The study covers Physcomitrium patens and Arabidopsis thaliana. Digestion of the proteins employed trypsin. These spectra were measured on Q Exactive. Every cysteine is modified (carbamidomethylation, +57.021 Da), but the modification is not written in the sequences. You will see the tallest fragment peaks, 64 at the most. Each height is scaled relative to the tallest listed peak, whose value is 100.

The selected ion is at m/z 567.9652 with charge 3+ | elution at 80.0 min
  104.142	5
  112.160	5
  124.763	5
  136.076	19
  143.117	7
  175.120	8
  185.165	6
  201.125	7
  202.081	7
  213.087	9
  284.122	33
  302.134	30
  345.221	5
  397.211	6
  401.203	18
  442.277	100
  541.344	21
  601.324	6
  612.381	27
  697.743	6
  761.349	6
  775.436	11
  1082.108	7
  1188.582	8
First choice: DSVVLSGGPDYAVPLGR [near certain, 99%]
Elemental formula: C75H120N20O25; Matched intensity: 85%; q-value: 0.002; Neutral mass: 1700.874 Da; Stretches of unproven order: D1-V3, G7-D10, L15-G16
What each peak is: 136.08 -> imm Y, 175.12 -> y1, 201.13 -> LS internal, 202.08 -> SGG internal, 213.09 -> PD internal, 284.12 -> b3-H2O, 302.13 -> b3, 345.22 -> y3, 401.20 -> b4, 442.28 -> y4, 541.34 -> y5, 601.32 -> b6, 612.38 -> y6, 775.44 -> y7, 1188.58 -> y12